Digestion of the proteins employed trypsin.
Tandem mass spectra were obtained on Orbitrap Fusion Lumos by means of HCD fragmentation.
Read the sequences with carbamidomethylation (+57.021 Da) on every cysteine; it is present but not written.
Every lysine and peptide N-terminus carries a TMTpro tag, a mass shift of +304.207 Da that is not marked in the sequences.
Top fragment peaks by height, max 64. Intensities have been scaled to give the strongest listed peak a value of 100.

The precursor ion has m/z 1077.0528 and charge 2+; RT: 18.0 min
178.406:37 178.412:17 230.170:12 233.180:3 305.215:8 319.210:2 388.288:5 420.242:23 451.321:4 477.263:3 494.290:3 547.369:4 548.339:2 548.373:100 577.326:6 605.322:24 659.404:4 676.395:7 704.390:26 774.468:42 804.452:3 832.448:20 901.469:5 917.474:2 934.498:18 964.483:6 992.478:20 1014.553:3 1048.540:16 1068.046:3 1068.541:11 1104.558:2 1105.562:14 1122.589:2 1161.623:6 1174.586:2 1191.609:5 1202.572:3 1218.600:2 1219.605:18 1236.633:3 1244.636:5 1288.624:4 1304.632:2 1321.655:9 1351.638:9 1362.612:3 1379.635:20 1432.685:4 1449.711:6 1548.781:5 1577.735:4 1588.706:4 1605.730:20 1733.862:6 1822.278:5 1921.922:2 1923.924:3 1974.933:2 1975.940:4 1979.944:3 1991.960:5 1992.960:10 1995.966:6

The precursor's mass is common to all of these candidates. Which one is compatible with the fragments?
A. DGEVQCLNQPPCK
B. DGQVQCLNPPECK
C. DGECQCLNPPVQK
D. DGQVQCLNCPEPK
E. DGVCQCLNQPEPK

Selected: D, DGQVQCLNCPEPK.

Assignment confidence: confident
Fragment ions:
* 305.215 = intact tag
* 420.242 = b1
* 451.321 = y1
* 477.263 = b2
* 548.373 = y2
* 577.326 = a3
* 605.322 = b3
* 659.404 = y3-H2O
* 676.395 = a4
* 704.390 = b4
* 774.468 = y4
* 804.452 = a5
* 832.448 = b5
* 917.474 = y5-NH3
* 934.498 = y5
* 964.483 = a6
* 992.478 = b6
* 1048.540 = y6
* 1068.046 = precursor-H2O++
* 1068.541 = precursor-NH3++
* 1105.562 = b7
* 1161.623 = y7
* 1191.609 = a8
* 1202.572 = b8-NH3
* 1219.605 = b8
* 1304.632 = y8-NH3
* 1321.655 = y8
* 1351.638 = a9
* 1362.612 = b9-NH3
* 1379.635 = b9
* 1432.685 = y9-NH3
* 1449.711 = y9
* 1548.781 = y10
* 1577.735 = a11
* 1588.706 = b11-NH3
* 1605.730 = b11
* 1733.862 = y12